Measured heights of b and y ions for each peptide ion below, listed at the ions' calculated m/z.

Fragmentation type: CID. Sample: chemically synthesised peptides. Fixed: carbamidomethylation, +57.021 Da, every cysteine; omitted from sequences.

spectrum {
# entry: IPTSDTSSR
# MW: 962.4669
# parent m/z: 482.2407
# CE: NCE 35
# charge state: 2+
m/z=175.119, I=0.02 (y1)
m/z=211.144, I=0.06 (b2)
m/z=262.151, I=0.02 (y2)
m/z=283.132, I=0.01 (y5²⁺)
m/z=312.192, I=0.02 (b3)
m/z=349.183, I=0.02 (y3)
m/z=377.172, I=0.05 (y7²⁺)
m/z=399.224, I=0.02 (b4)
m/z=425.699, I=1.00 (y8²⁺)
m/z=450.231, I=0.15 (y4)
m/z=514.251, I=0.03 (b5)
m/z=565.258, I=0.05 (y5)
m/z=615.298, I=0.02 (b6)
m/z=652.290, I=0.09 (y6)
m/z=702.330, I=0.01 (b7)
m/z=753.337, I=0.21 (y7)
m/z=789.362, I=0.02 (b8)
m/z=850.390, I=0.14 (y8)
}

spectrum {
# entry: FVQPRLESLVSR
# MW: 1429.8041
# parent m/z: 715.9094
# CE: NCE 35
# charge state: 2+
m/z=247.144, I=0.10 (b2)
m/z=262.151, I=0.08 (y2)
m/z=345.693, I=0.01 (y6²⁺)
m/z=361.219, I=0.09 (y3)
m/z=371.224, I=0.03 (b6²⁺)
m/z=375.203, I=0.23 (b3)
m/z=402.235, I=0.07 (y7²⁺)
m/z=472.255, I=0.06 (b4)
m/z=474.303, I=0.15 (y4)
m/z=479.261, I=0.06 (b8²⁺)
m/z=480.285, I=0.09 (y8²⁺)
m/z=528.812, I=0.69 (y9²⁺)
m/z=535.803, I=0.06 (b9²⁺)
m/z=561.336, I=1.00 (y5)
m/z=585.338, I=0.14 (b10²⁺)
m/z=592.841, I=0.11 (y10²⁺)
m/z=628.357, I=0.28 (b5)
m/z=642.375, I=0.20 (y11²⁺)
m/z=690.378, I=0.25 (y6)
m/z=741.441, I=0.03 (b6)
m/z=803.462, I=0.41 (y7)
m/z=870.483, I=0.74 (b7)
m/z=957.515, I=0.15 (b8)
m/z=959.563, I=0.02 (y8)
m/z=1056.616, I=0.09 (y9)
m/z=1070.599, I=0.38 (b9)
m/z=1169.668, I=0.48 (b10)
m/z=1184.675, I=0.06 (y10)
m/z=1256.700, I=0.37 (b11)
m/z=1283.743, I=0.08 (y11)
}

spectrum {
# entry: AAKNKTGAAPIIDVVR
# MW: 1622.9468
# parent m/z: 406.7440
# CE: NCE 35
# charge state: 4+
m/z=136.092, I=0.01 (b3²⁺)
m/z=137.597, I=0.01 (y2²⁺)
m/z=143.081, I=0.01 (b2)
m/z=175.119, I=0.03 (y1)
m/z=187.132, I=0.07 (y3²⁺)
m/z=193.113, I=0.01 (b4²⁺)
m/z=205.459, I=0.01 (b6³⁺)
m/z=224.466, I=0.01 (b7³⁺)
m/z=244.645, I=0.10 (y4²⁺)
m/z=257.161, I=0.01 (b5²⁺)
m/z=271.176, I=0.01 (b3)
m/z=274.187, I=0.29 (y2)
m/z=304.175, I=0.01 (b10³⁺)
m/z=307.685, I=0.01 (b6²⁺)
m/z=336.195, I=0.01 (b7²⁺)
m/z=341.870, I=0.02 (b11³⁺)
m/z=357.729, I=0.01 (y6²⁺)
m/z=371.714, I=0.01 (b8²⁺)
m/z=373.256, I=0.19 (y3)
m/z=385.219, I=0.01 (b4)
m/z=407.233, I=0.01 (b9²⁺)
m/z=413.919, I=0.01 (y12³⁺)
m/z=441.774, I=0.06 (y8²⁺)
m/z=477.293, I=0.01 (y9²⁺)
m/z=483.952, I=0.02 (b15³⁺)
m/z=488.283, I=1.00 (y4)
m/z=494.631, I=0.01 (y14³⁺)
m/z=518.310, I=0.01 (y15³⁺)
m/z=556.327, I=0.01 (y11²⁺)
m/z=568.843, I=0.26 (b12²⁺)
m/z=601.367, I=0.18 (y5)
m/z=614.362, I=0.01 (b6)
m/z=620.375, I=0.01 (y12²⁺)
m/z=626.356, I=0.21 (b13²⁺)
m/z=671.383, I=0.04 (b7)
m/z=675.891, I=0.02 (b14²⁺)
m/z=714.451, I=0.01 (y6)
m/z=725.425, I=0.01 (b15²⁺)
m/z=742.421, I=0.01 (b8)
m/z=811.504, I=0.01 (y7)
m/z=813.458, I=0.01 (b9)
m/z=882.541, I=0.01 (y8)
}

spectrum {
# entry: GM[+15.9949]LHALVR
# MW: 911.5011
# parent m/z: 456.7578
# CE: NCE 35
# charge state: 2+
m/z=175.119, I=0.27 (y1)
m/z=205.064, I=0.32 (b2)
m/z=228.107, I=0.01 (b4²⁺)
m/z=274.187, I=0.19 (y2)
m/z=298.187, I=0.37 (y5²⁺)
m/z=318.148, I=0.11 (b3)
m/z=320.168, I=0.02 (b6²⁺)
m/z=354.729, I=0.70 (y6²⁺)
m/z=387.271, I=0.36 (y3)
m/z=428.247, I=0.26 (y7²⁺)
m/z=458.309, I=0.01 (y4)
m/z=526.244, I=0.26 (b5)
m/z=595.367, I=1.00 (y5)
m/z=639.328, I=0.13 (b6)
m/z=708.452, I=0.56 (y6)
m/z=738.397, I=0.29 (b7)
}

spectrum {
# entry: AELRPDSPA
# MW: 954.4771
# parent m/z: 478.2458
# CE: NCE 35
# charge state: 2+
m/z=187.108, I=0.51 (y2)
m/z=201.087, I=0.25 (b2)
m/z=274.140, I=0.11 (y3)
m/z=284.166, I=0.01 (b5²⁺)
m/z=314.171, I=0.07 (b3)
m/z=321.664, I=0.01 (y6²⁺)
m/z=378.206, I=0.05 (y7²⁺)
m/z=385.196, I=0.03 (b7²⁺)
m/z=389.167, I=0.02 (y4)
m/z=433.722, I=0.87 (b8²⁺)
m/z=442.727, I=0.07 (y8²⁺)
m/z=470.272, I=0.37 (b4)
m/z=486.219, I=0.16 (y5)
m/z=567.325, I=0.01 (b5)
m/z=642.321, I=0.22 (y6)
m/z=682.352, I=0.16 (b6)
m/z=755.405, I=0.61 (y7)
m/z=769.384, I=1.00 (b7)
m/z=866.437, I=0.01 (b8)
m/z=884.447, I=0.01 (y8)
}

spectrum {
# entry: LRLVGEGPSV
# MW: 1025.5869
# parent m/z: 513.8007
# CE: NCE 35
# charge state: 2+
m/z=205.118, I=0.01 (y2)
m/z=270.187, I=0.09 (b5²⁺)
m/z=270.192, I=0.09 (b2)
m/z=302.171, I=0.19 (y3)
m/z=359.193, I=0.38 (y4)
m/z=363.219, I=0.01 (b7²⁺)
m/z=383.277, I=0.09 (b3)
m/z=455.261, I=0.54 (b9²⁺)
m/z=482.345, I=1.00 (b4)
m/z=488.235, I=0.05 (y5)
m/z=539.366, I=0.11 (b5)
m/z=545.257, I=0.48 (y6)
m/z=644.325, I=0.07 (y7)
m/z=668.409, I=0.74 (b6)
m/z=725.430, I=0.45 (b7)
m/z=757.409, I=0.11 (y8)
m/z=822.483, I=0.01 (b8)
m/z=909.515, I=0.11 (b9)
m/z=913.510, I=0.01 (y9)
}

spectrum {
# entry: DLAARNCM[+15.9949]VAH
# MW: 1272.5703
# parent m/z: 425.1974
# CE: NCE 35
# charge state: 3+
m/z=156.077, I=0.05 (y1)
m/z=163.595, I=0.01 (y3²⁺)
m/z=227.114, I=0.01 (y2)
m/z=229.118, I=0.18 (b2)
m/z=237.112, I=0.01 (y4²⁺)
m/z=264.150, I=0.01 (b5²⁺)
m/z=300.155, I=0.05 (b3)
m/z=317.128, I=0.01 (y5²⁺)
m/z=321.172, I=0.01 (b6²⁺)
m/z=326.182, I=0.01 (y3)
m/z=371.193, I=0.02 (b4)
m/z=374.149, I=0.03 (y6²⁺)
m/z=401.187, I=0.03 (b7²⁺)
m/z=452.200, I=0.05 (y7²⁺)
m/z=473.218, I=0.03 (y4)
m/z=474.705, I=0.02 (b8²⁺)
m/z=487.718, I=0.21 (y8²⁺)
m/z=523.237, I=1.00 (y9²⁺)
m/z=524.239, I=0.63 (b9²⁺)
m/z=527.294, I=0.01 (b5)
m/z=559.758, I=0.09 (b10²⁺)
m/z=633.248, I=0.01 (y5)
m/z=641.337, I=0.01 (b6)
m/z=747.291, I=0.01 (y6)
m/z=801.367, I=0.01 (b7)
m/z=903.392, I=0.01 (y7)
m/z=948.403, I=0.01 (b8)
m/z=974.430, I=0.01 (y8)
}

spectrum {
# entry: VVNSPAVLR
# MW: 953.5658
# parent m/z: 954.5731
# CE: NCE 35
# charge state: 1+
m/z=288.203, I=0.06 (y2)
m/z=313.187, I=0.01 (b3)
m/z=387.271, I=0.11 (y3)
m/z=400.219, I=0.16 (b4)
m/z=458.309, I=0.02 (y4)
m/z=497.272, I=0.04 (b5)
m/z=555.361, I=1.00 (y5)
m/z=568.309, I=0.42 (b6)
m/z=642.393, I=0.40 (y6)
m/z=667.377, I=0.47 (b7)
m/z=756.436, I=0.23 (y7)
m/z=780.461, I=0.16 (b8)
m/z=855.505, I=0.06 (y8)
}

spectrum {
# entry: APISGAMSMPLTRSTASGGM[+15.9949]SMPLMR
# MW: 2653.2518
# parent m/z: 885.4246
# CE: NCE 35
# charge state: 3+
m/z=282.181, I=0.08 (b3)
m/z=306.159, I=0.01 (y2)
m/z=324.172, I=0.03 (y5²⁺)
m/z=369.213, I=0.10 (b4)
m/z=419.243, I=0.03 (y3)
m/z=426.235, I=0.11 (b5)
m/z=441.206, I=0.06 (y7²⁺)
m/z=497.272, I=0.12 (b6)
m/z=498.227, I=0.10 (y9²⁺)
m/z=516.296, I=0.15 (y4)
m/z=541.743, I=0.06 (y10²⁺)
m/z=577.262, I=0.03 (y11²⁺)
m/z=628.312, I=0.22 (b7)
m/z=647.337, I=0.05 (y5)
m/z=657.339, I=0.15 (b13²⁺)
m/z=671.302, I=0.11 (y13²⁺)
m/z=715.344, I=0.15 (b8)
m/z=734.369, I=0.35 (y6)
m/z=749.352, I=0.14 (y14²⁺)
m/z=751.379, I=0.30 (b15²⁺)
m/z=799.876, I=0.11 (y15²⁺)
m/z=830.413, I=0.59 (b17²⁺)
m/z=846.385, I=0.36 (b9)
m/z=856.418, I=0.82 (y16²⁺)
m/z=904.944, I=0.99 (y17²⁺)
m/z=938.426, I=0.25 (y8)
m/z=943.438, I=0.09 (b10)
m/z=960.952, I=0.11 (b20²⁺)
m/z=970.465, I=0.48 (y18²⁺)
m/z=995.447, I=0.27 (y9)
m/z=1004.468, I=0.14 (b21²⁺)
m/z=1013.981, I=1.00 (y19²⁺)
m/z=1056.522, I=0.11 (b11)
m/z=1079.501, I=0.73 (y20²⁺)
m/z=1082.479, I=0.27 (y10)
m/z=1118.515, I=0.09 (b23²⁺)
m/z=1143.530, I=0.83 (y22²⁺)
m/z=1153.516, I=0.18 (y11)
m/z=1157.569, I=0.11 (b12)
m/z=1175.057, I=0.09 (b24²⁺)
m/z=1187.046, I=0.33 (y23²⁺)
m/z=1240.577, I=0.09 (b25²⁺)
m/z=1243.588, I=0.38 (y24²⁺)
m/z=1254.564, I=0.09 (y12)
m/z=1313.670, I=0.03 (b13)
m/z=1341.596, I=0.07 (y13)
m/z=1400.703, I=0.03 (b14)
m/z=1497.697, I=0.01 (y14)
m/z=1501.750, I=0.02 (b15)
m/z=1572.787, I=0.01 (b16)
m/z=1598.745, I=0.01 (y15)
m/z=1659.819, I=0.01 (b17)
m/z=1711.829, I=0.01 (y16)
m/z=1773.862, I=0.01 (b19)
m/z=1920.898, I=0.01 (b20)
}

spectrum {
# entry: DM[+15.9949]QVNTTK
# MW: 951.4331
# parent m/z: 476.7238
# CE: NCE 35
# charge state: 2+
m/z=147.113, I=0.06 (y1)
m/z=232.129, I=0.01 (y4²⁺)
m/z=248.160, I=0.09 (y2)
m/z=263.070, I=0.32 (b2)
m/z=349.208, I=0.22 (y3)
m/z=391.128, I=0.26 (b3)
m/z=419.210, I=0.23 (y7²⁺)
m/z=463.251, I=0.71 (y4)
m/z=490.197, I=0.21 (b4)
m/z=562.320, I=0.39 (y5)
m/z=604.240, I=0.07 (b5)
m/z=690.378, I=1.00 (y6)
m/z=705.287, I=0.07 (b6)
m/z=806.335, I=0.10 (b7)
m/z=837.413, I=0.01 (y7)
}

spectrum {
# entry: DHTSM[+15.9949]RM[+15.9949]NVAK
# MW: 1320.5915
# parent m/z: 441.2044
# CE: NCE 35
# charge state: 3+
m/z=147.113, I=0.09 (y1)
m/z=159.113, I=0.01 (y3²⁺)
m/z=216.134, I=0.02 (y4²⁺)
m/z=218.150, I=0.01 (y2)
m/z=253.093, I=0.41 (b2)
m/z=289.652, I=0.01 (y5²⁺)
m/z=317.218, I=0.46 (y3)
m/z=354.141, I=0.12 (b3)
m/z=431.261, I=0.70 (y4)
m/z=441.173, I=0.03 (b4)
m/z=441.220, I=0.03 (y7²⁺)
m/z=446.176, I=0.03 (b7²⁺)
m/z=484.736, I=0.27 (y8²⁺)
m/z=503.197, I=0.29 (b8²⁺)
m/z=535.260, I=1.00 (y9²⁺)
m/z=552.732, I=0.29 (b9²⁺)
m/z=588.208, I=0.49 (b5)
m/z=588.250, I=0.49 (b10²⁺)
m/z=603.790, I=0.01 (y10²⁺)
}